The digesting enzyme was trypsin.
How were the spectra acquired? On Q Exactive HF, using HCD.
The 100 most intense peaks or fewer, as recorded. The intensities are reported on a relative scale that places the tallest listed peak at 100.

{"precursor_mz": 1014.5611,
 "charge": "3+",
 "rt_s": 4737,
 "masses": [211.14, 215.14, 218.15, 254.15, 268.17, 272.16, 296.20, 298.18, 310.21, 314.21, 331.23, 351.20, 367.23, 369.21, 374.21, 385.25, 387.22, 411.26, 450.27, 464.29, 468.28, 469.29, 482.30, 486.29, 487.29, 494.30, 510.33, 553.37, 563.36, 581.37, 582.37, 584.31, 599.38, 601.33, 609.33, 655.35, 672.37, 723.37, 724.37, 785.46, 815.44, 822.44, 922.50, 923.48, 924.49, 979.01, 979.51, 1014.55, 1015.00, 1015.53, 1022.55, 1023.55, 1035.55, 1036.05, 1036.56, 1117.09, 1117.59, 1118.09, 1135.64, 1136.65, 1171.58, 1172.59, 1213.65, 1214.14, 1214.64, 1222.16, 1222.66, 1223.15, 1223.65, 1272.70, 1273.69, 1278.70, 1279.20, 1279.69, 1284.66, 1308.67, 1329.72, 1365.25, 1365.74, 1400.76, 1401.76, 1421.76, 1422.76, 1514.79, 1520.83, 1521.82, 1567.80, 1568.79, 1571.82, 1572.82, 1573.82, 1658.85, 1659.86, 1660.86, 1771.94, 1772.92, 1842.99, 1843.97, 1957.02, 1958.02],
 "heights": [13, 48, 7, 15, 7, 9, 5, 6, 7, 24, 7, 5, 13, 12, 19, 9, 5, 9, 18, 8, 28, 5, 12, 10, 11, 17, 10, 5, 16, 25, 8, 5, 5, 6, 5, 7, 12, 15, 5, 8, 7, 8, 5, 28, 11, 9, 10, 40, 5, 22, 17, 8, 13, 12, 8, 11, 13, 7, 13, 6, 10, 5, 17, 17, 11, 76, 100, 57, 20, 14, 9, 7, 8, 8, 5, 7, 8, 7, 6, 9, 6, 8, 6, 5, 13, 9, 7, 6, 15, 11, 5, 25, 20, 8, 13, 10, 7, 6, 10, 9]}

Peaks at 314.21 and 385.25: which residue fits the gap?
Observed 71.04, residue mass 71.04, matched to alanine (A).

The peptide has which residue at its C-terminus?
Residue: lysine (K).

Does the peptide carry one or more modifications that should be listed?
No, none to report.

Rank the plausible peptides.
TLVATLPLYLNALSGNGAHLVTVNDYLAK (99%)

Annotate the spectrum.
218.15: y2 +AK, 331.23: y3 +L, 494.30: y4 +Y, 609.33: y5 +D, 723.37: y6 +N, 822.44: y7 +V, 923.48: y8 +T, 1022.55: y9 +V, 1135.64: y10 +L, 1272.70: y11 +H, 672.37: y12^2 +A, 1400.76: y13 +G, 1514.79: y14 +N, 1571.82: y15 +G, 1658.85: y16 +S, 1771.94: y17 +L, 1842.99: y18 +A, 1957.02: y19 +N, 979.01: y19^2, 1035.55: y20^2 +L, 1117.09: y21^2 +Y, 1222.16: y23^2 +PL, 1278.70: y24^2 +L, 215.14: b2 +TL, 314.21: b3 +V, 385.25: b4 +A, 486.29: b5 +T, 599.38: b6 +L, 1213.65: y23-17^2, 296.20: b3-18, 367.23: b4-18, 468.28: b5-18, 581.37: b6-18, 211.14: internal LP, 254.15: internal VAT-18, 272.16: internal VAT, 374.21: internal PLY, 487.29: internal LPLY, 601.33: internal PLYLN, 469.29: b5-18 13C, 582.37: b6-18 13C, 724.37: y6 13C, 924.49: y8 13C, 979.51: y19^2 13C, 1023.55: y9 13C, 1036.05: y20^2 13C, 1036.56: y20^2 13C2, 1117.59: y21^2 13C, 1118.09: y21^2 13C2, 1136.65: y10 13C, 1214.14: y23-17^2 13C, 1214.64: y23-17^2 13C2, 1222.66: y23^2 13C, 1273.69: y11 13C, 1279.20: y24^2 13C, 1279.69: y24^2 13C2, 1401.76: y13 13C, 1572.82: y15 13C, 1573.82: y15 13C2, 1659.86: y16 13C, 1660.86: y16 13C2, 1958.02: y19 13C

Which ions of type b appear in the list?
b2, b3, b4, b5 and b6.